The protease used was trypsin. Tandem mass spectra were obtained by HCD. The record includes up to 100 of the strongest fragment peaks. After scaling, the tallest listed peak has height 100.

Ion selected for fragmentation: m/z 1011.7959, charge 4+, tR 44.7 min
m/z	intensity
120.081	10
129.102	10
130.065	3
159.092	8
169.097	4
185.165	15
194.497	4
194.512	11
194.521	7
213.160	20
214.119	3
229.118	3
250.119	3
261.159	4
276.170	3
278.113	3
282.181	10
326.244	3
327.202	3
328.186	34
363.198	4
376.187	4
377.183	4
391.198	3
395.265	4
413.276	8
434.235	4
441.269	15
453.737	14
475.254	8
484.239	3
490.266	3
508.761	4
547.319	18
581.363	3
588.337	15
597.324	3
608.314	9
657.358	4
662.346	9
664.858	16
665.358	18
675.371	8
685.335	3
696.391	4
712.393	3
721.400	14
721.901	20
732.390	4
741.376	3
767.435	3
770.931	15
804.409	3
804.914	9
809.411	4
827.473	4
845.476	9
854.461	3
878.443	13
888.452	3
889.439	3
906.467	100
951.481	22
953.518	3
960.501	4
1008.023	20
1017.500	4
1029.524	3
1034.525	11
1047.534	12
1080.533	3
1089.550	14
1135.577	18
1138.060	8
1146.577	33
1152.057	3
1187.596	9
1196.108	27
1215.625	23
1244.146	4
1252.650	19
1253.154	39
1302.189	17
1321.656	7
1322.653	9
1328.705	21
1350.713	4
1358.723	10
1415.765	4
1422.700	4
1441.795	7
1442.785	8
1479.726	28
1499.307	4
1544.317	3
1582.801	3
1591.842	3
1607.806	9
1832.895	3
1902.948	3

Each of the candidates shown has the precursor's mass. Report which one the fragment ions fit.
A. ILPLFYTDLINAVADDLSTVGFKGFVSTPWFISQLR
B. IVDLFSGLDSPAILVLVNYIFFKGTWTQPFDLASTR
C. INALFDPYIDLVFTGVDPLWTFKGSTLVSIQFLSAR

B
b and y ions matched: 0 for A, 36 for B and 5 for C.

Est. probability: 0.99
Peak annotations:
- 276.170: y2
- 363.198: y3
- 434.235: y4
- 547.319: y5
- 662.346: y6
- 809.411: y7
- 906.467: y8
- 453.737: y8++
- 1034.525: y9
- 1135.577: y10
- 1321.656: y11
- 1422.700: y12
- 1479.726: y13
- 1607.806: y14
- 804.409: y14++
- 951.481: y16++
- 1008.023: y17++
- 1089.550: y18++
- 1146.577: y19++
- 1196.108: y20++
- 1252.650: y21++
- 1302.189: y22++
- 1358.723: y23++
- 1499.307: y26++
- 213.160: b2
- 328.186: b3
- 441.269: b4
- 588.337: b5
- 675.371: b6
- 732.390: b7
- 845.476: b8
- 960.501: b9
- 1047.534: b10
- 1215.625: b12
- 1328.705: b13
- 1441.795: b14
- 888.452: y8-H2O
- 889.439: y8-NH3
- 1017.500: y9-NH3
- 508.761: y9-H2O++
- 1138.060: y19-NH3++
- 1187.596: y20-NH3++
- 1244.146: y21-NH3++
- 1591.842: y28-NH3++
- 657.358: b6-H2O
- 827.473: b8-H2O
- 1029.524: b10-H2O
- 185.165: a2
- 413.276: a4
- 169.097: PA internal
- 214.119: VN internal
- 229.118: DL internal
- 250.119: NY-CO internal
- 261.159: LF internal
- 278.113: NY internal
- 282.181: PAI internal
- 326.244: ILV internal
- 327.202: LVN internal
- 376.187: DLF internal
- 377.183: VNY internal
- 391.198: NYI internal
- 395.265: PAIL internal
- 475.254: VDLF internal
- 490.266: LVNY internal
- 120.081: imm F
- 159.092: imm W
- 1253.154: y21++ isotope
- 1322.653: y11 isotope